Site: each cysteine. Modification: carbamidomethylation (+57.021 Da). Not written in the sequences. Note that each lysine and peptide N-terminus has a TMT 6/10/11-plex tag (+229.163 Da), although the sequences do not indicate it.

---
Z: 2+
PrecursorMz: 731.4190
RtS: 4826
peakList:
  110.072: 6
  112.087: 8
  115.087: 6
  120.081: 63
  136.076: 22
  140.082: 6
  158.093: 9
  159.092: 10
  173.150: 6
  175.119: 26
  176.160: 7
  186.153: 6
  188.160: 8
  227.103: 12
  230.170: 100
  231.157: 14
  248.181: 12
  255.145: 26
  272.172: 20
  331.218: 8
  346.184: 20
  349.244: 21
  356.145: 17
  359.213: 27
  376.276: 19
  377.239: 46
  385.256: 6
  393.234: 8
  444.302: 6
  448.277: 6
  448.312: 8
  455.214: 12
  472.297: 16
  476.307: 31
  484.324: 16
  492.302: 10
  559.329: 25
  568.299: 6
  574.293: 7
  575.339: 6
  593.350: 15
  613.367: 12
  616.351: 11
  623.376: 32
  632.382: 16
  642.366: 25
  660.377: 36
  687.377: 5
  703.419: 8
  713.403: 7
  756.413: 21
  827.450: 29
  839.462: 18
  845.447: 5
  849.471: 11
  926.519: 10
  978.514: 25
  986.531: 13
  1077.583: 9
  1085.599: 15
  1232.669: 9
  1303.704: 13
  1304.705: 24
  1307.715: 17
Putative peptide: FVFPEEVLPR [0.99]
PTMs: only the fixed ones | Mass error: +0.3 ppm | Measured neutral mass: 1460.823 Da
Ions assigned: 112.087 [immonium R-NH3] | 120.081 [immonium F] | 158.093 [y1-NH3] | 175.119 [y1] | 230.170 [cleaved tag] | 255.145 [y2-NH3] | 272.172 [y2] | 349.244 [a1] | 356.145 [int PEE] | 377.239 [b1] | 385.256 [y3] | 448.312 [a2] | 455.214 [int PEEV] | 476.307 [b2] | 484.324 [y4] | 568.299 [int PEEVL] | 613.367 [y5] | 623.376 [b3] | 839.462 [y7] | 849.471 [b5] | 978.514 [b6] | 986.531 [y8] | 1077.583 [b7] | 1085.599 [y9]

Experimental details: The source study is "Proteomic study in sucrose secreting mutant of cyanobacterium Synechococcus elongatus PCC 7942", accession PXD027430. This sample is of Synechococcus elongatus PCC 7942 = FACHB-805 origin. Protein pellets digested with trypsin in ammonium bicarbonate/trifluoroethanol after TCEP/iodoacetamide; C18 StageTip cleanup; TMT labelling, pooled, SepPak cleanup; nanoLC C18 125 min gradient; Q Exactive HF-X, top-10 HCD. Sample conditions: strain: PCC 7942. The enzyme used for digestion was trypsin.